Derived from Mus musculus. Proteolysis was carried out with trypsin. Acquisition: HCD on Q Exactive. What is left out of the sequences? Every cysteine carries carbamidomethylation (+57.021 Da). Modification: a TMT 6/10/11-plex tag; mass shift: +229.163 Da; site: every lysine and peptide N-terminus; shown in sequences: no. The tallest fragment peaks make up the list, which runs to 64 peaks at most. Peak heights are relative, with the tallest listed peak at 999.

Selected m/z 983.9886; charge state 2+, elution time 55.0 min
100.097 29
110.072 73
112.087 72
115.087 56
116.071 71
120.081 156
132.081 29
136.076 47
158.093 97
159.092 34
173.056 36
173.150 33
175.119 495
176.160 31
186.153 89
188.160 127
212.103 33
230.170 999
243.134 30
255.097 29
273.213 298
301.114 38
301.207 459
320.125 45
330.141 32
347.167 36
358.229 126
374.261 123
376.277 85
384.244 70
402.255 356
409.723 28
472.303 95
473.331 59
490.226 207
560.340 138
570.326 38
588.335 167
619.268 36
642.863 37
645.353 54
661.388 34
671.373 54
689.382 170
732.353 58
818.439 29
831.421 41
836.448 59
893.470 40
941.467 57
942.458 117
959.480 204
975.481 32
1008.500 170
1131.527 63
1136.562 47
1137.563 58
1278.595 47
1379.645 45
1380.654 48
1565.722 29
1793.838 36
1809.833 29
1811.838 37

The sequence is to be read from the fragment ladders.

The precursor appears at m/z 983.9886 with charge 2+; its neutral mass is 1965.963 Da.

From a start of water plus a proton (19.018), the y ions read from the C-terminal end:
y1 175.119: +156.101 = R
y3 347.167: +172.048 = a gap, perhaps D + G
y4 490.226: +143.059 = E(+14.02)
y5 619.268: +129.042 = E
y6 732.353: +113.085 = L/I
y7 831.421: +99.068 = V
y8 959.480: +128.059 = Q
y10 1131.527: +172.047 = a gap, perhaps D + G
y11 1278.595: +147.068 = F
y12 1379.645: +101.050 = T
y13 1565.722: +186.077 = W
Last y ion to MH+: 401.25 = a gap, perhaps A + T, after taking off the terminal +229.16

Beginning at a proton (1.007), read the b ions from the N-terminus:
b1 301.207: +300.200 = A with the terminal +229.16
b2 402.255: +101.048 = T
b3 588.335: +186.080 = W
b4 689.382: +101.047 = T
b5 836.448: +147.066 = F
b6 893.470: +57.022 = G
b7 1008.500: +115.030 = D
b8 1136.562: +128.062 = Q

Partial sequence: ATWTFGDQVLEE[Methyl][172.048 Da]R. L is written for L/I.

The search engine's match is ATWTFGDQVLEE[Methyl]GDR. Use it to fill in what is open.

- GD: calculated 172.048, observed 172.048
Whole peptide: calculated 1965.964 Da, measured 1965.963.

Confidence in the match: 90%
Fragment matches:
immonium R-NH3 112.087
immonium F 120.081
y(1)-NH3 158.093
immonium W 159.092
int GD 173.056
y(1) 175.119
cleaved tag 230.170
int LE 243.134
a(1) 273.213
int GDQ 301.114
b(1) 301.207
int FGD 320.125
y(3)-NH3 330.141
y(3) 347.167
a(2) 374.261
b(2)-H2O 384.244
b(2) 402.255
y(4) 490.226
a(3) 560.340
b(3)-H2O 570.326
b(3) 588.335
y(5) 619.268
a(4) 661.388
b(4)-H2O 671.373
b(4) 689.382
y(6) 732.353
b(5)-H2O 818.439
y(7) 831.421
b(5) 836.448
b(6) 893.470
y(8)-H2O 941.467
y(8)-NH3 942.458
y(8) 959.480
precursor-NH3²⁺ 975.481
b(7) 1008.500
y(10) 1131.527
b(8) 1136.562
b(8) M+1 1137.563
y(11) 1278.595
y(12) 1379.645
y(12) M+1 1380.654
y(13) 1565.722